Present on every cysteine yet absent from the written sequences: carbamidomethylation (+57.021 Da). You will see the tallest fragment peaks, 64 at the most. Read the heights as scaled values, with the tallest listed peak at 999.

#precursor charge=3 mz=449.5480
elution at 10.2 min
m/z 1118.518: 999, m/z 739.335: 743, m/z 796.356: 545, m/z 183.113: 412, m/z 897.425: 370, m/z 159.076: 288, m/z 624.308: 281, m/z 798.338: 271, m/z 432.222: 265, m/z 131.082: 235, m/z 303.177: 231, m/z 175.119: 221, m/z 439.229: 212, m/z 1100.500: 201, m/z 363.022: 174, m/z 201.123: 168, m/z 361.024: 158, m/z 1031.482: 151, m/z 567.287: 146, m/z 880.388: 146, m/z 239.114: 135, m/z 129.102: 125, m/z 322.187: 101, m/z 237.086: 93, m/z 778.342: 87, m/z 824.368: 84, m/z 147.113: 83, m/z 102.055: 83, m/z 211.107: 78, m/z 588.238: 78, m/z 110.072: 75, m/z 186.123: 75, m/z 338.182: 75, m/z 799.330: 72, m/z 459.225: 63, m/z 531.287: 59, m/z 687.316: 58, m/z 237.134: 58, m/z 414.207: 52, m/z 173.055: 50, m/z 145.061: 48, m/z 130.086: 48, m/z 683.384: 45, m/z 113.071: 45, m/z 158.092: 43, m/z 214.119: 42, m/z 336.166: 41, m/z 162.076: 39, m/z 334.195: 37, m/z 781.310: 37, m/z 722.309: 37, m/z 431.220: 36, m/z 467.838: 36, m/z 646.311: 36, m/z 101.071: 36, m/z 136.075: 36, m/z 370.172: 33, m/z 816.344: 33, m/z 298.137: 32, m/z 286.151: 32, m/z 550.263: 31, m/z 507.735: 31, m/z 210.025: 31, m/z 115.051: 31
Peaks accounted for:
y1 175.119
y2 303.177
y3 432.222
y4 531.287
y5 646.311
y7^2 459.225
y8 1031.482
y9 1118.518
b7 816.344
y1-NH3 158.092
y2-NH3 286.151
y3-H2O 414.207
y8-NH3^2 507.735
y9-H2O 1100.500
b2-H2O 211.107
b3-H2O 298.137
b7-H2O 798.338
b7-NH3 799.330
a1 102.055
a2 201.123
immonium Q 101.071
Peptide matches:
  EVSNRDDVEQR (99%)
Modified residues: none
Matched intensity: 36%
Cleavages seen: 8 of 10
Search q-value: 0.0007
Observed mass: 1345.622 Da
Residues whose order the peaks leave open: E1-V2, R5-D6

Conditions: Digestion was done with trypsin. The instrument used was Q Exactive Plus.